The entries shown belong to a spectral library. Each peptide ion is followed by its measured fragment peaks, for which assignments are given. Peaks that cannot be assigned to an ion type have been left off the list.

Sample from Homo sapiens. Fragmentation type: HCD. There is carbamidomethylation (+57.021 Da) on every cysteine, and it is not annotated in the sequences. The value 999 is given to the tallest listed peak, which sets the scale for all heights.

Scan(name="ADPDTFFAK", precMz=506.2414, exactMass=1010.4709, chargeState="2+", Mz=np.array([120.081, 129.102, 130.087, 147.113, 159.076, 185.092, 187.071, 213.086, 218.152, 249.123, 314.135, 346.139, 364.151, 365.218, 404.206, 413.210, 613.333, 710.355, 728.362, 825.422]), height=np.array([207, 276, 100, 209, 188, 221, 222, 326, 183, 128, 126, 62, 78, 244, 121, 999, 568, 81, 868, 364]), annotation=["imm F", "y1-H2O", "y1-NH3", "y1", "a2", "internal-DP-CO", "b2", "internal-DP", "y2", "internal-TF", "internal-PDT", "internal-DTF-H2O", "internal-DTF", "y3", "y7-H2O(2+)", "y7(2+)", "y5", "y6-H2O", "y6", "y7"])
Estimated probability: 99%

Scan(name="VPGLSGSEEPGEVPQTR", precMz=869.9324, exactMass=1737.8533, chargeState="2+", Mz=np.array([155.081, 169.133, 175.118, 197.128, 254.149, 258.145, 268.164, 276.168, 339.240, 355.198, 367.233, 484.249, 501.278, 600.348, 786.413, 811.392, 820.397, 856.400, 883.461, 1012.502, 1139.528, 1141.536, 1228.579, 1285.591, 1354.621, 1372.630, 1485.707, 1524.737, 1542.736]), height=np.array([286, 308, 166, 233, 235, 37, 215, 37, 172, 53, 50, 53, 566, 190, 49, 37, 596, 109, 999, 186, 105, 103, 139, 347, 47, 596, 92, 114, 237]), annotation=["internal-PG", "a2", "y1", "b2", "b3", "internal-GLS", "internal-PGL", "y2", "a4", "internal-PGLS", "b4", "y4-NH3", "y4", "y5", "y7", "y16-H2O(2+)", "y16(2+)", "b9", "y8", "y9", "b12", "y10", "y11", "y12", "y13-H2O", "y13", "y14", "y15-H2O", "y15"])
Estimated probability: 99%

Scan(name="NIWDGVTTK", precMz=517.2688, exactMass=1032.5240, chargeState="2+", Mz=np.array([72.081, 74.061, 84.081, 86.097, 87.056, 88.040, 129.102, 130.086, 147.112, 159.091, 173.128, 183.112, 200.139, 201.123, 203.102, 211.107, 228.134, 230.149, 248.160, 258.144, 272.124, 302.113, 331.196, 349.207, 359.135, 373.171, 395.190, 505.296, 602.314, 620.323, 788.395, 789.382, 806.402]), height=np.array([81, 22, 85, 767, 69, 168, 137, 38, 110, 171, 66, 196, 999, 32, 17, 41, 128, 21, 84, 24, 24, 36, 16, 178, 57, 17, 37, 131, 17, 126, 18, 35, 209]), annotation=["imm V", "imm T", "imm K-NH3", "imm L/I", "a1", "imm D", "y1-H2O", "y1-NH3", "y1", "imm W", "internal-VT-CO", "internal-VT-H2O", "a2", "internal-VT", "internal-TT", "b2-NH3", "b2", "y2-H2O", "y2", "internal-GVT", "internal-DGV", "internal-WD", "y3-H2O", "y3", "internal-WDG", "internal-DGVT", "y7-NH3(2+)", "y5", "y6-H2O", "y6", "y7-H2O", "y7-NH3", "y7"])
Estimated probability: 99%

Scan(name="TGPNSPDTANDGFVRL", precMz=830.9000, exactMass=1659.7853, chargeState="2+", Mz=np.array([120.081, 127.088, 155.082, 184.108, 212.103, 238.118, 256.130, 269.124, 281.124, 288.203, 299.134, 353.145, 356.158, 370.173, 387.271, 439.194, 440.180, 457.202, 591.364, 820.434, 891.472, 992.523, 1107.560, 1187.552, 1204.595, 1291.627, 1405.658]), height=np.array([25, 17, 26, 31, 262, 18, 21, 24, 90, 96, 216, 33, 22, 18, 34, 98, 131, 96, 225, 115, 122, 168, 38, 37, 999, 210, 39]), annotation=["imm F", "internal-GP-CO", "internal-GP", "internal-PN-CO", "internal-PN", "b3-H2O", "b3", "internal-GPN", "internal-PNS-H2O", "y2", "internal-PNS", "b4-NH3", "internal-GPNS", "b4", "y3", "b5-H2O", "b5-NH3", "b5", "y5", "y7", "y8", "y9", "y10", "y11-NH3", "y11", "y12", "y13"])
Estimated probability: 99%

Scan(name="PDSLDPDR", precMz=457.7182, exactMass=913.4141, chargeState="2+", Mz=np.array([158.095, 175.122, 185.095, 213.090, 273.123, 282.112, 300.124, 328.117, 370.177, 385.214, 387.205, 413.213, 431.182, 485.202, 502.233, 528.239, 615.318, 684.337, 702.352, 799.369, 817.381]), height=np.array([11, 275, 261, 309, 12, 34, 165, 11, 81, 23, 999, 14, 12, 13, 148, 115, 90, 13, 438, 54, 511]), annotation=["y1-NH3", "y1", "a2", "b2", "y2-NH3", "b3-H2O", "b3", "internal-DPD", "y3-NH3", "a4", "y3", "b4", "internal-DSLD", "y4-NH3", "y4", "b5", "y5", "y6-H2O", "y6", "y7-H2O", "y7"])
Estimated probability: 99%

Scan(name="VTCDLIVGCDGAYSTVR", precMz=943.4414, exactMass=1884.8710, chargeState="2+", Mz=np.array([133.043, 136.076, 173.128, 175.118, 201.123, 213.159, 227.176, 229.118, 262.085, 276.064, 342.202, 343.143, 361.154, 375.235, 377.112, 389.148, 458.171, 462.267, 476.179, 490.196, 502.231, 561.269, 571.254, 589.266, 625.332, 684.341, 702.351, 753.386, 868.417, 1028.440, 1085.466, 1184.533, 1297.616, 1410.703, 1525.737, 1685.779]), height=np.array([90, 18, 84, 214, 91, 18, 19, 59, 73, 241, 54, 69, 53, 31, 283, 239, 25, 75, 180, 206, 30, 130, 88, 176, 53, 30, 59, 334, 75, 141, 999, 901, 394, 72, 75, 23]), annotation=["imm C(cam)", "imm Y", "a2", "y1", "b2", "internal-IV", "internal-LI", "internal-DL", "internal-TC", "internal-CD", "internal-DLI", "b3-H2O", "b3", "y3", "internal-TCD", "internal-CDL", "b4-H2O", "y4", "b4", "internal-TCDL", "internal-CDLI", "a5", "b5-H2O", "b5", "y5", "b6-H2O", "b6", "y7", "y8", "y9", "y10", "y11", "y12", "y13", "y14", "y15"])
Estimated probability: 99%